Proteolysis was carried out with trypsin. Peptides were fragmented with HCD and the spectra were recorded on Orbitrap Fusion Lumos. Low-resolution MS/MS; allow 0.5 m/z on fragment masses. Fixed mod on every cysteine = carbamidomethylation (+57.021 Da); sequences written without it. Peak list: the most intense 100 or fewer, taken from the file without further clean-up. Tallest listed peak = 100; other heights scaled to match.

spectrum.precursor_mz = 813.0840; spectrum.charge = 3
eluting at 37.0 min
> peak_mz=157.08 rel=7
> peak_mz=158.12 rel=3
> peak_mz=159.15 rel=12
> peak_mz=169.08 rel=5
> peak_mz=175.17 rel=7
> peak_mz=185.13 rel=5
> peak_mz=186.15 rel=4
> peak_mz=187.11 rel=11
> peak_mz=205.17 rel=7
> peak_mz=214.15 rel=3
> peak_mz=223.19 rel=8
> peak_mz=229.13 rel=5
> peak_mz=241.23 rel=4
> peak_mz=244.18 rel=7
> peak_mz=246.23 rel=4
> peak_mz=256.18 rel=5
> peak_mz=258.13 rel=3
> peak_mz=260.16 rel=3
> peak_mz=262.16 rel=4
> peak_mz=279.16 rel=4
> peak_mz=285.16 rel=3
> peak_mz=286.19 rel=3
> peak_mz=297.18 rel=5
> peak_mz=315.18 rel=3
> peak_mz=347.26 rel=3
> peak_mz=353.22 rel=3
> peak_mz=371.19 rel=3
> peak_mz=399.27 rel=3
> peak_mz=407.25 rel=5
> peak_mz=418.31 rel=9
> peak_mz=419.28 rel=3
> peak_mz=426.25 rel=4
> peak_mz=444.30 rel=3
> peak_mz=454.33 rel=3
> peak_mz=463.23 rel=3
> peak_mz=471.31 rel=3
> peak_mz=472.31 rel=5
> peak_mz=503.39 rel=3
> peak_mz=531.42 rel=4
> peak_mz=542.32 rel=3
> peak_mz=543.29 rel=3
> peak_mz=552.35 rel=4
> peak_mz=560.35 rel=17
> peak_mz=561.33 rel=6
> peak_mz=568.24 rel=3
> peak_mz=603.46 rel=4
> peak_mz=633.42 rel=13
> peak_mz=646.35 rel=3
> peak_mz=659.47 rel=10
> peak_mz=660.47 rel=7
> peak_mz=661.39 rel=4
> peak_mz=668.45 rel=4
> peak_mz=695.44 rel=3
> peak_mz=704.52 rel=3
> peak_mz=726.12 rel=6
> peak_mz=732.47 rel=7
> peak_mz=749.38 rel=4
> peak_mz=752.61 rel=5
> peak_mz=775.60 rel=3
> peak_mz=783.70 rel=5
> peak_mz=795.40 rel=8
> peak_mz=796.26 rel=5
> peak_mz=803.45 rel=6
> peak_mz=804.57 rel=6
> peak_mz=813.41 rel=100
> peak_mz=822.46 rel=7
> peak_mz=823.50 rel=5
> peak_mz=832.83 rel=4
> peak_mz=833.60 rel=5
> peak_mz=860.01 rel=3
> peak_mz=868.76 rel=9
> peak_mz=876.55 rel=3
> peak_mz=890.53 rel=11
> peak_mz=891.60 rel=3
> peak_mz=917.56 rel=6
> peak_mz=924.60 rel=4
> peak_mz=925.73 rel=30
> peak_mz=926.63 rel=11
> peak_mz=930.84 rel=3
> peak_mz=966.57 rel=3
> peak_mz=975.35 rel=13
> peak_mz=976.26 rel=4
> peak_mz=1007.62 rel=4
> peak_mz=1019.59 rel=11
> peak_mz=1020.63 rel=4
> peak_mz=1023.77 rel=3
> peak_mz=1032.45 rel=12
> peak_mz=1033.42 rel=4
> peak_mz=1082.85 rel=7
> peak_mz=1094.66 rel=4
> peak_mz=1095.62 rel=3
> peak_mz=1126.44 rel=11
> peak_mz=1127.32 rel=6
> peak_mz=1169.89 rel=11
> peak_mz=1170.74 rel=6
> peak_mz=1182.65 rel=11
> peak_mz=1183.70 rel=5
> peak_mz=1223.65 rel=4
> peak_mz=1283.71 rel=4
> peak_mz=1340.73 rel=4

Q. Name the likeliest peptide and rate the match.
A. VSSTNVNAVDEEGRTPLHIAAEK
Confidence in the match: confident

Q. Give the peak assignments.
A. a2 (159.15) | b2-H2O (169.08) | b2 (187.11) | a3 (246.23) | b3-H2O (256.18) | y2-H2O (258.13) | y3 (347.26) | y4 (418.31) | y4+i (419.28) | b5-H2O (471.31) | y5 (531.42) | y6 (668.45) | y13^2 (726.12) | y14^2 (783.70) | y16^2 (868.76) | y17^2 (925.73) | y18^2 (975.35) | y19^2 (1032.45) | y20^2 (1082.85) | y21^2 (1126.44) | y22^2 (1169.89)